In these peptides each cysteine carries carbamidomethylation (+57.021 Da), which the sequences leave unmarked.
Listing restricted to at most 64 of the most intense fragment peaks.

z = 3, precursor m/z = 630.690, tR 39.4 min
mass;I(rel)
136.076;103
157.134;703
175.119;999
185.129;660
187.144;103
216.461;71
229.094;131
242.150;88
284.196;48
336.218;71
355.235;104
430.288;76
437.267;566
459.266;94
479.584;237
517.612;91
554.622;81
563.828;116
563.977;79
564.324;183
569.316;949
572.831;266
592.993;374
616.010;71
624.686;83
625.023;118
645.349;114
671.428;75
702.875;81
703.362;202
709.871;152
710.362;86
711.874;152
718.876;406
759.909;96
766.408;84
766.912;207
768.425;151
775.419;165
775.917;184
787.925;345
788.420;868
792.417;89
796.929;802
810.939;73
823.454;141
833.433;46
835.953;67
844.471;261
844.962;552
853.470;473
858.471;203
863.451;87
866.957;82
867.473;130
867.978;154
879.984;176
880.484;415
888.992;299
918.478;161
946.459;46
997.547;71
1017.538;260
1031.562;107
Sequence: LAIGLYDRDTTGALVRR
Match probability: 0.99
Next best: none in contention
Modifications: none; Monoisotopic mass: 1889.0483 Da; Intensity explained: 75%; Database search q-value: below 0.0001; Source protein: Aminopeptidase N (FRAAL1858, Q0RPM3); Residues: 486-502; Order not shown by the fragments: Y6-D7, R8-D9, G12-L14, V15-R16
Fragment ions: y(1) (175.119) | y(15)^3+ (569.316) | y(14)-17^2+ (788.420) | y(14)^2+ (796.929) | a(2) (157.134) | b(2) (185.129) | y(8)^2+ (437.267) | y(15)-17^2+ (844.962) | y(15)^2+ (853.470) | y(16)-17^2+ (880.484) | y(16)^3+ (592.993) | y(14)-18^2+ (787.925) | y(16)^2+ (888.992) | y(10)^2+ (572.831) | y(15)-18^2+ (844.471) | b(9) (1017.538) | b(16)^2+ (858.471) | y(12)-17^2+ (703.362) | y(10)-17^2+ (564.324) | y(16)-18^2+ (879.984) | y(12)^2+ (711.874) | y(13)^2+ (768.425) | precursor-18^3+ M+1 (625.023) | y(10)-18^2+ (563.828) | b(4) (355.235) | imm Y (136.076) | y(13)-17^2+ (759.909) | AIG internal (242.150) | precursor-18^3+ (624.686) | y(12)-18^2+ (702.875) | y(3) (430.288) | y(6) (671.428) | y(6)^2+ (336.218) | IGL internal (284.196)

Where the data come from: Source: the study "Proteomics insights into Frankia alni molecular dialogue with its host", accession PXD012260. Sample source (organism): Frankia alni ACN14a. Sample details: strain: ACN14a. Digestion protease: trypsin. Analysis was carried out on Q Exactive.